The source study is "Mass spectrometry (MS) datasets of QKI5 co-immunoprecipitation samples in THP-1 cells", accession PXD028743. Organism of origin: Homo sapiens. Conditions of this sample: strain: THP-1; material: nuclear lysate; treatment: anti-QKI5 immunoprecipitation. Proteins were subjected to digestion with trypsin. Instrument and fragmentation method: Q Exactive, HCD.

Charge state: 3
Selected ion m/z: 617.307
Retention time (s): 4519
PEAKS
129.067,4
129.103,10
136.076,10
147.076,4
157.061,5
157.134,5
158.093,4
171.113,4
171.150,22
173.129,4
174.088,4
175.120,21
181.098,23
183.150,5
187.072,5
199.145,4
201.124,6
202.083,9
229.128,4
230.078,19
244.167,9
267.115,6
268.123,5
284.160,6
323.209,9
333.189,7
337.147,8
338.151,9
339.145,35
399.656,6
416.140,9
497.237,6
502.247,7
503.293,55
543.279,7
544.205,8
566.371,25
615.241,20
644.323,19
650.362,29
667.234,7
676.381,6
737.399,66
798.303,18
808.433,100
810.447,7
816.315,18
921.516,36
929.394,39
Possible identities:
#1 [Carbamidomethyl]-GDADQASNILASFGLSAR: medium
#2 GD[Carbamidomethyl]ADQASNILASFGLSAR: very low
Precursor neutral mass: 1848.899 Da
Peak identities, assuming the first: y1-NH3 158.093, int(GL) 171.113, int(LS-CO) 173.129, y1 175.120, int(DA) 187.072, int(LS) 201.124, a2 202.083, y2-NH3 229.128, b2 230.078, y3 333.189, b4 416.140, y5 503.293, b5 544.205, b6 615.241, y6 650.362, y7 737.399, b8-H2O 798.303, y8 808.433, b8 816.315, y9 921.516, b9 929.394